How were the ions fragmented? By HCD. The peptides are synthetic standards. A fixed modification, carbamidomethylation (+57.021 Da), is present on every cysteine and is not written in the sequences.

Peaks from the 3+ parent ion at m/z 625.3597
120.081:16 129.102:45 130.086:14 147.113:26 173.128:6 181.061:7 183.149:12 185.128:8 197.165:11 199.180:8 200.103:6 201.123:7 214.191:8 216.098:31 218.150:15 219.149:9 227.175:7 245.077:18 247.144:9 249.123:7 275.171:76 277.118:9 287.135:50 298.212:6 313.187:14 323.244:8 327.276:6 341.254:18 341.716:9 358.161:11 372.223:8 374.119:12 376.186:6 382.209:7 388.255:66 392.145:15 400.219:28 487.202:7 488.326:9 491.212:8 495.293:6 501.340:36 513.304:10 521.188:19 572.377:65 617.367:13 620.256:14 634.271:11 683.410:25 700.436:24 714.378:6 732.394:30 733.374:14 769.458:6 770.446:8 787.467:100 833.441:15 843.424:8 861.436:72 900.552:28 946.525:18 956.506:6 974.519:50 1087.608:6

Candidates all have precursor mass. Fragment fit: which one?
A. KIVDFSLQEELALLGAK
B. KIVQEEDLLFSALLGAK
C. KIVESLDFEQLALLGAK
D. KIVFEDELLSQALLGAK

Choose D, KIVFEDELLSQALLGAK. For the b and y ions, the match counts are 7 for A, 7 for B, 7 for C and 16 for D.

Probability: 99%
Fragment ions:
immonium F	120.081
y1-H2O	129.102
y1-NH3	130.086
y1	147.113
int(AL)	185.128
int(LL-CO)	199.180
int(QA)	200.103
y2-NH3	201.123
a2	214.191
int(SQ)	216.098
y2	218.150
int(VF-CO)	219.149
int(LL)	227.175
int(ED)	245.077
int(VF)	247.144
int(FE-CO)	249.123
y3	275.171
int(FE)	277.118
int(SQA)	287.135
int(ALL)	298.212
int(QAL)	313.187
b3-H2O	323.244
b3	341.254
int(DEL)	358.161
int(EDE)	374.119
int(VFE)	376.186
y4	388.255
int(FED)	392.145
int(LSQA)	400.219
int(EDEL)	487.202
b4	488.326
int(VFED)	491.212
y5	501.340
int(FEDE)	521.188
y6	572.377
b5	617.367
y7-NH3	683.410
y7	700.436
b6-H2O	714.378
b6	732.394
y8-H2O	769.458
y8-NH3	770.446
y8	787.467
a7	833.441
b7-H2O	843.424
b7	861.436
y9	900.552
a8	946.525
b8-H2O	956.506
b8	974.519
b9	1087.608